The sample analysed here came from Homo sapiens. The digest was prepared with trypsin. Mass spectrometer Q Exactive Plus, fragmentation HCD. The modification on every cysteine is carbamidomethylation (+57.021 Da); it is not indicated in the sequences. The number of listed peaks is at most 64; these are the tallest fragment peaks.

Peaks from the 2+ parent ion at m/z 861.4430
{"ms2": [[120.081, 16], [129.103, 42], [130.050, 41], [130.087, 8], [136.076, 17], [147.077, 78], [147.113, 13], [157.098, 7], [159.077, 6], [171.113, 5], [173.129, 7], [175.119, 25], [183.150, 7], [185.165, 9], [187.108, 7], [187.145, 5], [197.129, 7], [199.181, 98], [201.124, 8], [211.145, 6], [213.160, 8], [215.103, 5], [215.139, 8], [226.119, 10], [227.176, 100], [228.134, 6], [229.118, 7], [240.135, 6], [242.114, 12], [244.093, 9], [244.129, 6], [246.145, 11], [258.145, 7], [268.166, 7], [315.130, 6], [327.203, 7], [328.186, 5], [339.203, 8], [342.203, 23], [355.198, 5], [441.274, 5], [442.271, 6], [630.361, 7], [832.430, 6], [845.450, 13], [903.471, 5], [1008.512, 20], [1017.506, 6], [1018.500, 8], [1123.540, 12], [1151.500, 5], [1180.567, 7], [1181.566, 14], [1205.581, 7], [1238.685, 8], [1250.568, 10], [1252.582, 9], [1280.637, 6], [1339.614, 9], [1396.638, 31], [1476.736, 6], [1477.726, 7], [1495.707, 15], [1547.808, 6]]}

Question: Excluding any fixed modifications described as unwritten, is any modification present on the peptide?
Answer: No, none to report.

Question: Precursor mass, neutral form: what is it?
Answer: (m/z − 1.00728) × 2 = 1720.871 Da.

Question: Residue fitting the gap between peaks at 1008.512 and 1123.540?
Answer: The spacing of 115.028 matches aspartate (D), whose residue mass is 115.027.

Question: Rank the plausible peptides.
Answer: LLVGSEDYGRDLTGVQ
Chance of being right: 0.99

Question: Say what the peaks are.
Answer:
b2: 227.176
a2: 199.181
y1: 147.077
int. VG-CO: 129.103
y1-NH3: 130.050
y13: 1396.638
y9: 1008.512
Imm-Y: 136.076
y14: 1495.707
y8: 845.450
y10: 1123.540
y2: 246.145
int. VGS-H2O: 226.119
y12: 1339.614
int. LV-CO: 185.165
y11: 1252.582
int. LT: 215.139
int. LV: 213.160
b11: 1205.581
int. VG: 157.098
int. TGV: 258.145
int. LT-H2O: 197.129
y2-NH3: 229.118
b14: 1476.736
y2-H2O: 228.134
int. VGS: 244.129
int. TG: 159.077
int. TGV-H2O: 240.135
int. LT-CO: 187.145

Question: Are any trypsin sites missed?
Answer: Missed sites: 1, after R10.